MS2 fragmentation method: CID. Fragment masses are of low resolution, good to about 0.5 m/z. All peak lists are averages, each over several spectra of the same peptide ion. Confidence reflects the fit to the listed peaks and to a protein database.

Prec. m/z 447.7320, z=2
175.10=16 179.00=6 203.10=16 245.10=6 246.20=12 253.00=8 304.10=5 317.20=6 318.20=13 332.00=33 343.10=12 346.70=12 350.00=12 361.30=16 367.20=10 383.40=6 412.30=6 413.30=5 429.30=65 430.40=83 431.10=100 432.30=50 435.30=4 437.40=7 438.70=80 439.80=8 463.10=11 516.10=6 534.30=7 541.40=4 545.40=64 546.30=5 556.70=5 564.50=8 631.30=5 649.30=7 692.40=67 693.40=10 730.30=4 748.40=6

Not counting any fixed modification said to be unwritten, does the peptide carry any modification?
Negative.

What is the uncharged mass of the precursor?
From (m/z − 1.00728) × 2 we get 893.449 Da.

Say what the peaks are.
a2 175.10; b2 203.10; y2 246.20; y6++ 346.70; y3 361.30; y4 432.30; a4 435.30; prec-H2O++ 438.70; b4 463.10; b5 534.30; y5 545.40; y5 isotope 546.30; b6-H2O 631.30; b6 649.30; y6 692.40; y6 isotope 693.40; b7-H2O 730.30; b7 748.40

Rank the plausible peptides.
DSFLADVK
Confidence: very high, 99%

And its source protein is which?
Corticosteroid-binding globulin (Serpina6, P31211), residues 133 to 140.

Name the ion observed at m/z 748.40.
Identity of m/z 748.40: b7 - the first 7 residues (DSFLADV), charge 1+.

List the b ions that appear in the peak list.
b2, b4, b5, b6 and b7.

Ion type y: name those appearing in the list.
y2, y3, y4, y5 and y6.